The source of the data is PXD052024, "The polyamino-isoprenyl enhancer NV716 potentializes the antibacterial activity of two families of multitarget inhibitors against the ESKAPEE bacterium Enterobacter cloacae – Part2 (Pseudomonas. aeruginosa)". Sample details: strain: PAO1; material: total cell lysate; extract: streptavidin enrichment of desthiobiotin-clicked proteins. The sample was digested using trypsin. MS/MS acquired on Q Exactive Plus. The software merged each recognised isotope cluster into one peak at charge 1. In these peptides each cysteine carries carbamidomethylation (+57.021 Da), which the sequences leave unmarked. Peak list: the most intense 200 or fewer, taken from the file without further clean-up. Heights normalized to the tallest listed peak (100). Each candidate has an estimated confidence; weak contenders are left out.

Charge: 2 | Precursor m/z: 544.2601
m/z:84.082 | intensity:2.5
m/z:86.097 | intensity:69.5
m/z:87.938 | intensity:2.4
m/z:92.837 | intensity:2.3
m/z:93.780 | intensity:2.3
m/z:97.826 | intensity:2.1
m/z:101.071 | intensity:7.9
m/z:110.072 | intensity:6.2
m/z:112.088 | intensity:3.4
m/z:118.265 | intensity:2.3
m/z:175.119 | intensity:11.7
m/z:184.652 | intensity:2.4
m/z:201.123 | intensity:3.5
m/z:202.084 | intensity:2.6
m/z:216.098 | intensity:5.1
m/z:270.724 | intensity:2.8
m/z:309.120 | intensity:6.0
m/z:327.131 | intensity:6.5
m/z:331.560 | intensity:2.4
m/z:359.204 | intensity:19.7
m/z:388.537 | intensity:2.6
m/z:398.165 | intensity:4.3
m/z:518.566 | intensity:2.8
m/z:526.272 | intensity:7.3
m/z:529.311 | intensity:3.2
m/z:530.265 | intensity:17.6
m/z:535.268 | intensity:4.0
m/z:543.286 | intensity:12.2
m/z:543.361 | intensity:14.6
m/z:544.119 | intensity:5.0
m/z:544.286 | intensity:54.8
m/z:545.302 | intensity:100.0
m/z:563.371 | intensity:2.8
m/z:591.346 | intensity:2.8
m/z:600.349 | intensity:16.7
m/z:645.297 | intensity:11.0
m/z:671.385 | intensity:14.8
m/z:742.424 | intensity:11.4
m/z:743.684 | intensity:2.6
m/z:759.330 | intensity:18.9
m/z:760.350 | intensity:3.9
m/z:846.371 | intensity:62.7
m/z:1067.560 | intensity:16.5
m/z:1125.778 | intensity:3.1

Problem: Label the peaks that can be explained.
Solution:
- 86.10: imm L/I
- 101.07: a2
- 112.09: imm R-NH3
- 175.12: y1
- 201.12: int. IS
- 359.20: y3
- 530.27: y5
- 645.30: y6
- 759.33: y7
- 846.37: y8

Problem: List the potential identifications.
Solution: AGISNDGNPSR
Posterior probability: 99%

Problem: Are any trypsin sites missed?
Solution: Zero.